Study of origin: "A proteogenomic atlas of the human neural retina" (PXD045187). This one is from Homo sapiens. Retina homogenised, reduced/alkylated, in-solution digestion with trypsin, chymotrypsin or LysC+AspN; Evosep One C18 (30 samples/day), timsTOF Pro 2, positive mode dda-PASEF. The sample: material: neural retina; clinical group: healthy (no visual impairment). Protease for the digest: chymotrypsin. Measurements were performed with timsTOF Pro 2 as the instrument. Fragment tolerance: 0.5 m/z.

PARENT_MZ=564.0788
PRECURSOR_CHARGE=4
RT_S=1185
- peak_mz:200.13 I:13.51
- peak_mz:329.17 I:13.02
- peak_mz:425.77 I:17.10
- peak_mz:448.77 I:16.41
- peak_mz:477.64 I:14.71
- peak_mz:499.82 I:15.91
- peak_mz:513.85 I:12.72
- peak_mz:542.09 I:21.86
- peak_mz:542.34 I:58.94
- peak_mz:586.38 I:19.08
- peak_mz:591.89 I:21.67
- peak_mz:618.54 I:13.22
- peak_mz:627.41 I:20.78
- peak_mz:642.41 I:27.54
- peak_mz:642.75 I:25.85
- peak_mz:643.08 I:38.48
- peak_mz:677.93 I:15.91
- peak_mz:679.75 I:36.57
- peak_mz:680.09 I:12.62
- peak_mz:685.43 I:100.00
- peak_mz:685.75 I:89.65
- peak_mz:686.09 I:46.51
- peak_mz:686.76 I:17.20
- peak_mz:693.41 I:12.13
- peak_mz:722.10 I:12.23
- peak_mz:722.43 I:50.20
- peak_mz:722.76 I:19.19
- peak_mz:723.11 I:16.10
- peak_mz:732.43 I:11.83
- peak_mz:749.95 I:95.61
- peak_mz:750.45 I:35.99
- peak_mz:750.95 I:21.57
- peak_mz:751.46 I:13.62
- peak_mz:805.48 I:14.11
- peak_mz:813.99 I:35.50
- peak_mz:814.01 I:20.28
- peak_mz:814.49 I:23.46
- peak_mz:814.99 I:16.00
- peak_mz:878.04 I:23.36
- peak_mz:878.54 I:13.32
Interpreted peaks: {"200.13": "b2+", "329.17": "b3+", "542.34": "y10++", "591.89": "y11++", "627.41": "b6+ or y12++", "642.41": "b19+++ or y19+++", "677.93": "y13++", "685.43": "y20+++", "749.95": "y15++", "813.99": "y16++", "878.04": "y17++"}
First choice: AQEAVKKGSTAVGVRGRDIVVL, probability 99%
Modifications: none
Molecular formula: C97H173N31O30
Calculated mass: 2252.2965 Da
Matched intensity: 39%
Cleavages seen: 8 of 21
Protein: Proteasome subunit alpha type-7 (PSMA7, O14818)
Location: 22-43
Protein's organism: Homo sapiens
Measured neutral mass: 2252.286 Da